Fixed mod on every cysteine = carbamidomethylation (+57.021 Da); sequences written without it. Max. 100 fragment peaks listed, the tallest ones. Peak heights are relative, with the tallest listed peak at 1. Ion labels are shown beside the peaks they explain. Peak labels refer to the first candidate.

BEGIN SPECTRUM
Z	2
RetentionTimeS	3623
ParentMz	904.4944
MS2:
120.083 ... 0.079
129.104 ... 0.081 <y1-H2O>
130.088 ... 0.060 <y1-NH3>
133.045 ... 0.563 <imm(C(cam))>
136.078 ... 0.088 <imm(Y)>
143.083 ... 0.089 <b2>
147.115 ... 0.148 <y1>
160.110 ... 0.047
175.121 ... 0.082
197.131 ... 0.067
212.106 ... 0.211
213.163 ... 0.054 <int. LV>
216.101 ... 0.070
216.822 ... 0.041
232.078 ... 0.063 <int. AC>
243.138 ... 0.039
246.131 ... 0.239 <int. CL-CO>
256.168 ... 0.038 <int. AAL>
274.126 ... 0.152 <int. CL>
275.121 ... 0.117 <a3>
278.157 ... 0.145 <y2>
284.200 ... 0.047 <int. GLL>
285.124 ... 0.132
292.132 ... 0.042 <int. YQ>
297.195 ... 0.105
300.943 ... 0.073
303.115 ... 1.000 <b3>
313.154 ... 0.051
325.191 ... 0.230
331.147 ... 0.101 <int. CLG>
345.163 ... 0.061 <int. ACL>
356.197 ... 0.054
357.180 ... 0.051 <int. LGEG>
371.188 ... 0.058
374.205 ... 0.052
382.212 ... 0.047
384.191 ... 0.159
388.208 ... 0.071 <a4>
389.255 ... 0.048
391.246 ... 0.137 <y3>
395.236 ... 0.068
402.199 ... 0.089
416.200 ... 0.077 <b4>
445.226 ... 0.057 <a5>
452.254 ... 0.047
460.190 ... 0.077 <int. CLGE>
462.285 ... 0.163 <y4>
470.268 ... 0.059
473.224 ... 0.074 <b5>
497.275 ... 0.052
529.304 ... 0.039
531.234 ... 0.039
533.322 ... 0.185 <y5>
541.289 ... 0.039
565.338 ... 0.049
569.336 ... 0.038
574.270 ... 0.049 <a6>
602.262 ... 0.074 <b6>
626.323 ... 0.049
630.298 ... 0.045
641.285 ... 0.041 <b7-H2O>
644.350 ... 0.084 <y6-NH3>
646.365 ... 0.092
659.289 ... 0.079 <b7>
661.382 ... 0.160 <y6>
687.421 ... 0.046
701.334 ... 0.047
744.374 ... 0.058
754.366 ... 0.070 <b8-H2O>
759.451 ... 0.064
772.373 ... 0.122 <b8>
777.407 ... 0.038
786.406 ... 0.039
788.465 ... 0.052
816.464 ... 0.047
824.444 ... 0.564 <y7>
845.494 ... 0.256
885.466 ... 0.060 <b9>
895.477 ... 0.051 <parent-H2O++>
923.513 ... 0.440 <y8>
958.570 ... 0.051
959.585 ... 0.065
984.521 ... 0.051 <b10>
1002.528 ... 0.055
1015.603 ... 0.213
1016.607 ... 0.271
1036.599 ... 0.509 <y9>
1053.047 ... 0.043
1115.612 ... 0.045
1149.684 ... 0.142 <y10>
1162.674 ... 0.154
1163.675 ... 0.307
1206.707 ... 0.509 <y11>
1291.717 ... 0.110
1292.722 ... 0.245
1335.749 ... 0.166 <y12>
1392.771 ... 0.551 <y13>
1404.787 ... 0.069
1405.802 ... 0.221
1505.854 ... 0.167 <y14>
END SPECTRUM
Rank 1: AACLGEGLLVYQAALMK 90%
Modifications: only the fixed ones
Chemical formula: C80H134N20O23S2
Theoretical neutral mass: 1806.9372 Da
Bonds covered: 15 of 16
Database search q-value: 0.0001
Observed mass: 1806.974 Da

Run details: The digesting enzyme was trypsin. Data were collected with HCD fragmentation on Q Exactive HF-X.